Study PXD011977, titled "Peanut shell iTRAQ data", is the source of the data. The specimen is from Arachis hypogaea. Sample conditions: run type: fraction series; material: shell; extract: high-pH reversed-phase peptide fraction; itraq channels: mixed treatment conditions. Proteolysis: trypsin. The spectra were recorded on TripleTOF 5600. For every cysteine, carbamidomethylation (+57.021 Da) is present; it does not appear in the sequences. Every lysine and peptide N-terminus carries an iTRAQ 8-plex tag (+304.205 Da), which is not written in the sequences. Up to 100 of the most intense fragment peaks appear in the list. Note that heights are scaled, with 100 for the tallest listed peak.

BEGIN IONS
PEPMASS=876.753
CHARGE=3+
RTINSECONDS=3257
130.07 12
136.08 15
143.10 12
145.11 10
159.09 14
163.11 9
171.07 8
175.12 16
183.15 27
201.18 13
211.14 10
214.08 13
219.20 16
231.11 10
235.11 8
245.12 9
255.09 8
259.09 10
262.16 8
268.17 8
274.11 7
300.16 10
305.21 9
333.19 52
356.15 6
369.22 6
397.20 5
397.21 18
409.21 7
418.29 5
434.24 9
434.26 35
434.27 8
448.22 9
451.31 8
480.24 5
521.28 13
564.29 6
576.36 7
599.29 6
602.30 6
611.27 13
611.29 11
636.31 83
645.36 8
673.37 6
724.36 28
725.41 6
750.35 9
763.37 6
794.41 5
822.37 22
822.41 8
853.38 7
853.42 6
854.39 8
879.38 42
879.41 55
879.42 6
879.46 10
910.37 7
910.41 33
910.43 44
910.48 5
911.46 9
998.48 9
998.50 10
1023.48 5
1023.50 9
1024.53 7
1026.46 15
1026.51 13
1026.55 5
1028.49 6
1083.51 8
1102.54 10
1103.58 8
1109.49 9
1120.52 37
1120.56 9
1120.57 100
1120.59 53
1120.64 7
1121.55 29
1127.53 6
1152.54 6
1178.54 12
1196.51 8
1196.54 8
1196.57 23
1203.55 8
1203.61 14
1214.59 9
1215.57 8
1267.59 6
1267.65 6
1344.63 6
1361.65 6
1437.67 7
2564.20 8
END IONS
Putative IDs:
* ESDWGFTSFM[+15.9949]PLGELYDASR: secure, 99%
Modified residues: oxidation on M10 | Elemental formula: C111[13C]7H170N27[15N]O38S | Intensity explained: 41% | Backbone bonds with an ion: 16 of 19 | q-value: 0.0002 | Order taken from the database: W4-G5, F6-T7, A18-S19
Marked peaks: {"136.08": "imm. Y", "159.09": "imm. W", "175.12": "y1", "245.12": "y2-NH3", "300.16": "internal LGE", "305.21": "intact tag", "333.19": "y3", "434.26": "b1", "448.22": "y4", "521.28": "b2", "611.27": "y5", "636.31": "b3", "724.36": "y6", "853.42": "y7", "879.41": "b5", "910.43": "y8", "1023.50": "y9", "1102.54": "y10-H2O", "1120.57": "y10", "1127.53": "b7", "1196.54": "b8-H2O", "1203.61": "y11-CH4SO", "1214.59": "b8", "1267.59": "y11", "1361.65": "b9"}